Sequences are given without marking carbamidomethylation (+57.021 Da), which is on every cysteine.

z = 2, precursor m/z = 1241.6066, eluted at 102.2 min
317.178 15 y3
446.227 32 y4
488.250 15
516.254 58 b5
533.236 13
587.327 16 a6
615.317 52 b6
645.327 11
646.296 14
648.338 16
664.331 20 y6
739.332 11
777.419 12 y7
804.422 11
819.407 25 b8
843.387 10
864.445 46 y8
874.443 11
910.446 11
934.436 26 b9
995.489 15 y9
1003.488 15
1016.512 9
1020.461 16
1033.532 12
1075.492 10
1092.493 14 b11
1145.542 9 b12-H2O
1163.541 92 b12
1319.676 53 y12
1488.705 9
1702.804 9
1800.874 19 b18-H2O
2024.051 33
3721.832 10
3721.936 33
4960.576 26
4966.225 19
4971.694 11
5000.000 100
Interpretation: GMLDVVGFDSAAPQVMSLFAEGQI
Probability correct: 99%
Other candidates: n/a
Monoisotopic mass: 2481.1920 Da
Share of listed intensity explained: 54%
Cleavages seen: 12 of 23
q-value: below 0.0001
Observed mass: 2481.199 Da
Residues the ladder does not order: G1-V5, G7-F8, S10-A11, P13-V15, F19-A20, G22-I24

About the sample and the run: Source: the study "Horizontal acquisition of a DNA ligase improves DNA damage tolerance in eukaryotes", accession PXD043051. Species of origin: Adineta vaga. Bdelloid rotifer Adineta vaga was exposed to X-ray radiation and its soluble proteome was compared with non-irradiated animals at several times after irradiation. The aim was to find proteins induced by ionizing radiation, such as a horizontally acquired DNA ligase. Conditions of this sample: material: whole animal soluble protein extract. Peptides were produced with trypsin as the protease. The instrument used was timsTOF Pro.